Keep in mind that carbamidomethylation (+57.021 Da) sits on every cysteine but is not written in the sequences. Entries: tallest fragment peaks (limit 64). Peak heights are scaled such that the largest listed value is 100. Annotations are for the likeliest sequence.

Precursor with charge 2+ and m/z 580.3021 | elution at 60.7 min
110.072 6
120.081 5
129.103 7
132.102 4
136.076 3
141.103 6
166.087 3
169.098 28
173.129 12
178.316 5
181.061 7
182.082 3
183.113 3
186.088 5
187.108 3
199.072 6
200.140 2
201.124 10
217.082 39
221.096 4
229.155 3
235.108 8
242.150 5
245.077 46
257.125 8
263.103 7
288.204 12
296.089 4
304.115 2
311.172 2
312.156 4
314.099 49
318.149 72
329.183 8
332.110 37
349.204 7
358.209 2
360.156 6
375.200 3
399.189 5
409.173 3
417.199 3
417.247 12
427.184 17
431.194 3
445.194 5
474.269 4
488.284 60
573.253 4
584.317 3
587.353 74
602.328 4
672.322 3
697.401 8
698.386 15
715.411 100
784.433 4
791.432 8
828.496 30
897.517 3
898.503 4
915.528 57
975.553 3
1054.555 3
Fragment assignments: 132.10 -> y1 +L; 288.20 -> y2 +R; 417.25 -> y3 +E; 488.28 -> y4 +A; 587.35 -> y5 +V; 715.41 -> y6 +Q; 358.21 -> y6^2+; 828.50 -> y7 +L; 915.53 -> y8 +S; 245.08 -> b2 +DE; 332.11 -> b3 +S; 445.19 -> b4 +L; 573.25 -> b5 +Q; 672.32 -> b6 +V; 697.40 -> y6-H2O; 698.39 -> y6-NH3; 349.20 -> y6-H2O^2+; 897.52 -> y8-H2O; 898.50 -> y8-NH3; 314.10 -> b3-H2O; 427.18 -> b4-H2O; 217.08 -> a2; 304.12 -> a3; 417.20 -> a4; 173.13 -> internal SL-CO; 183.11 -> internal SL-H2O; 201.12 -> internal SL; 242.15 -> internal LQ; 311.17 -> internal SLQ-H2O; 329.18 -> internal SLQ
First choice: DESLQVAERL
Est. probability: 99%
Modified residues: none
Elemental formula: C48H82N14O19
Precursor error: +1.4 ppm
Bonds covered: 8 of 9
Protein match: Clusterin (CLU, P10909)
Protein positions: 328-337
Species: Homo sapiens
Order not shown by the fragments: D1-E2

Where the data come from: The sample under study is from Homo sapiens. Recorded for this sample: method: Orbitrap Fusion Lumos, chymotrypsin digest, EThcD. Digestion was done with chymotrypsin. Frag. method: HCD.